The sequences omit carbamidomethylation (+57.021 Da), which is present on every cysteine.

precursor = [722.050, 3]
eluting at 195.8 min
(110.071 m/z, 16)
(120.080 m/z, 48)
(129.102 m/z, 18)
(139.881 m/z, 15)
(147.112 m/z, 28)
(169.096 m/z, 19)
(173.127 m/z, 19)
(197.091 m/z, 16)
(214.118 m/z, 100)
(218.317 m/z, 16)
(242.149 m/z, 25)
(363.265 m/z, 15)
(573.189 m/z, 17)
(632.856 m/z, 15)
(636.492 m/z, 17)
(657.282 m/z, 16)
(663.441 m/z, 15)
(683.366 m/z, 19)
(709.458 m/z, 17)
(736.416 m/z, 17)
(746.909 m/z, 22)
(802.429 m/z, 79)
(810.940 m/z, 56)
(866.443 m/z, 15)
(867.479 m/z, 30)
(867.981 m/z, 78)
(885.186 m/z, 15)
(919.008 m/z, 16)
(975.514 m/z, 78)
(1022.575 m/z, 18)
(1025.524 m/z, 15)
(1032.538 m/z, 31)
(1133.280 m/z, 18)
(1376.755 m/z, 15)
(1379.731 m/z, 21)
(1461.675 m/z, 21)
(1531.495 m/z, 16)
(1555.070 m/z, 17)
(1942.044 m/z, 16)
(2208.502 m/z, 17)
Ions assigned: y1 +K (147.112), y6 (736.416), y9 +TGK (1022.575), y11(2+) +LE (632.856), y12 +D (1379.731), y13(2+) +I (746.909), y14(2+) +Q (810.940), y15(2+) +I (867.479), y17(2+) +DT (975.514), y18(2+) +N (1032.538), b2 +VN (214.118), y1-H2O (129.102), y14-NH3(2+) (802.429), b2-NH3 (197.091), IQ internal (242.149), Imm-F (120.080), y15(2+) 13C (867.981)
Possible identities:
- VNDTIQIDLETGKITDFIK selected as M+1 [90%]
PTMs: none
Molecular formula: C96H159N23O33
Calculated monoisotopic mass: 2162.1471 Da
Backbone bonds with an ion: 10 of 18
Protein: Small ribosomal subunit protein eS4, X isoform (RPS4X, P62701)
Taxon: Homo sapiens
Observed mass: 2163.128 Da (M+1 peak)
Residues the ladder does not order: D3-T4, L9-E10, T11-K13, I14-I18

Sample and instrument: Biological source: Homo sapiens. Conditions of this sample: strain: K562; material: nuclei; treatment: none (non-crosslinked control); extract: serial poly(A) RNA interactome capture; method: nanoLC-MS/MS Q Exactive Plus, data-dependent; fraction: strong anion exchange pH 4. Protein digestion was performed with trypsin. Ions fragmented via HCD.